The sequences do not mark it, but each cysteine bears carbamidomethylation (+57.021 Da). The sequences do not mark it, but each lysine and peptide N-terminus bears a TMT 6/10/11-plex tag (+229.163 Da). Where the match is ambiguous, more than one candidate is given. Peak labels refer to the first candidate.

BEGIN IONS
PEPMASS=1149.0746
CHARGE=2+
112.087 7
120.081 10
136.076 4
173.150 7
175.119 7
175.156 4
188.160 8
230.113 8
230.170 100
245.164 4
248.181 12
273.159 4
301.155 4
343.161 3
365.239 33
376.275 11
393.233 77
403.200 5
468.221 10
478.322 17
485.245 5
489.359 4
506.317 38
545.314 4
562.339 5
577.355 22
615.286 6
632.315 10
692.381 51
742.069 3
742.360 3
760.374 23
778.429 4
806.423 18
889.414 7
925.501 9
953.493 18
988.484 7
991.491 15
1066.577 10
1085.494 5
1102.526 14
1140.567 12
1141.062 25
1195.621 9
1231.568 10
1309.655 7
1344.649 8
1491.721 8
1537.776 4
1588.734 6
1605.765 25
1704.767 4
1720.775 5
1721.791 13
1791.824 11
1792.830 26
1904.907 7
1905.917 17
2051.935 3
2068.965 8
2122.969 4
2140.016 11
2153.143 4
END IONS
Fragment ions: 175.119 -> y1 +R | 485.245 -> y4 +ND[-18.0106]V | 632.315 -> y5 +F | 760.374 -> y6 +Q | 889.414 -> y7 +E | 988.484 -> y8 +V | 1102.526 -> y9 +N | 1231.568 -> y10 +E | 1344.649 -> y11 +L | 1491.721 -> y12 +F | 1605.765 -> y13 +N | 1791.824 -> y15 +AD | 1904.907 -> y16 +I | 393.233 -> b1 +Y | 506.317 -> b2 +I | 577.355 -> b3 +A | 692.381 -> b4 +D | 806.423 -> b5 +N | 953.493 -> b6 +F | 1066.577 -> b7 +L | 1195.621 -> b8 +E | 1309.655 -> b9 +N | 1537.776 -> b11 +VE | 468.221 -> y4-17 | 615.286 -> y5-17 | 742.360 -> y6-18 | 1085.494 -> y9-17 | 1588.734 -> y13-17 | 365.239 -> a1 | 478.322 -> a2 | 778.429 -> a5 | 925.501 -> a6 | 1140.567 -> precursor-17^2 | 343.161 -> internal-ENV | 112.087 -> R-17 immonium | 120.081 -> F immonium | 136.076 -> Y immonium | 230.170 -> tag ion | 1141.062 -> precursor-17^2 isotope
Peptide matches:
- YIADNFLENVEQFND[-18.0106]VR (fairly high)
Chemical formula: C101[13C]4H154N25[15N]O32 | Mass error: +0.8 ppm | Precursor neutral mass: 2296.135 Da | Order taken from the database: N14-V16

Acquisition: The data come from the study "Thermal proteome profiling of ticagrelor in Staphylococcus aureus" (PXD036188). Taxon: Staphylococcus aureus. Two-dimensional thermal proteome profiling (temperature and ticagrelor concentration) was used to find proteins whose stability or abundance changes when Staphylococcus aureus lysate or live cells are exposed to the antiplatelet drug ticagrelor. This was part of a study of drug combinations in Gram-positive bacteria, where ticagrelor synergised with cationic antibiotics. Experimental condition: tmt mix: ticagrelor doses and temperatures (2D thermal proteome profiling). For digestion, trypsin was used. The peptides were measured on Q Exactive.